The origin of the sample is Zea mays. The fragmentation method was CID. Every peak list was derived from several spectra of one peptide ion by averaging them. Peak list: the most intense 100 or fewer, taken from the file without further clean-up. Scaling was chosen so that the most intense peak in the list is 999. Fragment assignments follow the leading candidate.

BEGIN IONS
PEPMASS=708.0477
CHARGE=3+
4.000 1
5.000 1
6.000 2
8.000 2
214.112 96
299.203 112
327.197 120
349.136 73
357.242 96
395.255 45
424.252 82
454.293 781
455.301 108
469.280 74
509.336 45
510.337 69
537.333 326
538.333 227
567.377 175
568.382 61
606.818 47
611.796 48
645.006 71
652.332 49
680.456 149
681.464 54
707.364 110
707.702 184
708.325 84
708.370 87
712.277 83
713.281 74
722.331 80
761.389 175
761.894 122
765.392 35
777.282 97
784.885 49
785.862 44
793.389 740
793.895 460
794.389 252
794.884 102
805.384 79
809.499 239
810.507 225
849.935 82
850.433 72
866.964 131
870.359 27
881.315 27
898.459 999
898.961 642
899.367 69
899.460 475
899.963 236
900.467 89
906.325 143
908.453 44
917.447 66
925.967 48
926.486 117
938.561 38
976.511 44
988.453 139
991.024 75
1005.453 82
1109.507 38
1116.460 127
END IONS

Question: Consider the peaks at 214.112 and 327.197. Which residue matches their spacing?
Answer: Observed difference: 113.085. Matching residue: leucine or isoleucine (L/I). Residue mass: 113.084.

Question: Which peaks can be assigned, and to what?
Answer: 214.112 b3, 299.203 a4, 327.197 b4, 357.242 y3, 395.255 internal-ALPL, 424.252 b5, 454.293 y4, 455.301 y4 M+1, 469.280 y8(2+), 509.336 a6, 537.333 b6, 538.333 b6 M+1, 567.377 y5, 568.382 y5 M+1, 606.818 y10(2+), 680.456 y6, 681.464 y6 M+1, 761.389 y13-64(2+), 761.894 y13-64(2+) M+1, 777.282 internal-PEM(ox)M(ox)QQ, 784.885 y13-17(2+), 793.389 y13(2+), 793.895 y13(2+) M+1, 794.389 y13(2+) M+2, 794.884 y13(2+) M+3, 809.499 y7, 810.507 y7 M+1, 849.935 y14(2+), 850.433 y14(2+) M+1, 898.459 y15(2+), 898.961 y15(2+) M+1, 899.460 y15(2+) M+2, 899.963 y15(2+) M+3

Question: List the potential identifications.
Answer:
1. AAALPLPEM(ox)M(ox)QQEIIPPLK [99%]